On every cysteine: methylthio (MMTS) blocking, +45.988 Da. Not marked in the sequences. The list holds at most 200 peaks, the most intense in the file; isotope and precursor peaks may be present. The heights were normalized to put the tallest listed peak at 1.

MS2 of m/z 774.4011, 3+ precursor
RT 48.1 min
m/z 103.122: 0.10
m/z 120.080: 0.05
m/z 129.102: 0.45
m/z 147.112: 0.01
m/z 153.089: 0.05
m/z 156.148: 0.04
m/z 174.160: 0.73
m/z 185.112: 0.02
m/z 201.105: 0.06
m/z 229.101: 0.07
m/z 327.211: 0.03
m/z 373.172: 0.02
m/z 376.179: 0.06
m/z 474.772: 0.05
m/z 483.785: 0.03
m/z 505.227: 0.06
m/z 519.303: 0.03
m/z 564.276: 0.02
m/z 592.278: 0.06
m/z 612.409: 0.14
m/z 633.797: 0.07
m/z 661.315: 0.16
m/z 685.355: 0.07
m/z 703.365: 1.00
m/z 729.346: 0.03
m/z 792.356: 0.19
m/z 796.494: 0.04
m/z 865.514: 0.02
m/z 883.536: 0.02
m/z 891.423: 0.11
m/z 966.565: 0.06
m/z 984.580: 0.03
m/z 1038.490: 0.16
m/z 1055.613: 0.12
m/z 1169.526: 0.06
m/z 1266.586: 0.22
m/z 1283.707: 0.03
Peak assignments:
  147.112 y1 +K
  505.227 y4 +NED
  661.315 y6 +GV
  792.356 y7 +M
  891.423 y8 +V
  1038.490 y9 +F
  1169.526 y10 +M
  1266.586 y11 +P
  633.797 y11^2
  612.409 b6
  796.494 b8 +PS
  883.536 b9 +S
  984.580 b10 +T
  1055.613 b11 +A
  1283.707 b13 +PM
  129.102 y1-H2O
  373.172 y3-H2O
  865.514 b9-H2O
  966.565 b10-H2O
  483.785 b10-H2O^2
  519.303 b11-H2O^2
  120.080 immonium F
First choice: KVVITAPSSTAPMFVMGVNEDK (99%)
Modifications: none
Calculated monoisotopic mass: 2320.1807 Da
Mass error: +0.3 ppm
Share of listed intensity explained: 47%
Bonds covered: 12 of 21
Source protein: Glyceraldehyde-3-phosphate dehydrogenase (TDH3, A6ZUK2)
Location: 116-137
Protein's organism: Saccharomyces cerevisiae
Order not fixed by the main ion series: K1-A6, P7-S8, G17-V18, N19-D21

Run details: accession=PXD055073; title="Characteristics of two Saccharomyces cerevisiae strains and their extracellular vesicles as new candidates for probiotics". Sampled organism(s): Saccharomyces cerevisiae. Sample details: material: extracellular vesicles. The digestion used trypsin. Mass spectrometer: Q Exactive.